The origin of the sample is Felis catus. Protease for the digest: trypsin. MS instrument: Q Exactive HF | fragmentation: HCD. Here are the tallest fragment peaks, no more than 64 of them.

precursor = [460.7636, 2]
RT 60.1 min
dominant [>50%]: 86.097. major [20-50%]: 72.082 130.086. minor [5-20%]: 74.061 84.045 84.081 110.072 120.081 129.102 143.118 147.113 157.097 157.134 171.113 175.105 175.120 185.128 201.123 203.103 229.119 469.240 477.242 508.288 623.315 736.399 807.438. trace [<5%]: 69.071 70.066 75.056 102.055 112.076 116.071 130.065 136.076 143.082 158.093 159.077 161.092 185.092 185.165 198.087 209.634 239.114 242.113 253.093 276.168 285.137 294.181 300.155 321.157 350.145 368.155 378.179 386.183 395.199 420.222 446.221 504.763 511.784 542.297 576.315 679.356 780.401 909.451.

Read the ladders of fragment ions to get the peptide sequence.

The precursor m/z of 460.7636 at charge 2+ translates to a neutral mass of 919.513 Da.

y-ion series, C-terminus onward, starting at 19.018 (water plus a proton):
y1 175.120: +156.102 = R
y 508.288: +333.168 = a gap, not read here
y 623.315: +115.027 = D
y 736.399: +113.084 = L/I
y 807.438: +71.039 = A
The whole peptide (MH+) lies 113.08 above the last y ion, matching L/I

Combined: LALD[333.168 Da]R. These steps give only the mass of each gap. I and L are not distinguished.

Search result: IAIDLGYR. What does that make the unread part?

333.168: LGY, 333.169 by calculation
Total: 919.513 Da calculated, 919.513 Da from the precursor.

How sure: 99%
Ion assignments:
86.097 immonium L/I
136.076 immonium Y
157.134 a2
158.093 y1-NH3
175.120 y1
185.128 b2
300.155 int. AID
321.157 y2-NH3
378.179 y3-NH3
508.288 y4
623.315 y5
736.399 y6
807.438 y7
Apparently also in the isolation window: TTGIVETHFTFK [z=3] - y1 147.113, b2 203.103, y2 294.181, y4 542.297, y5 679.356, y6 780.401, y7 909.451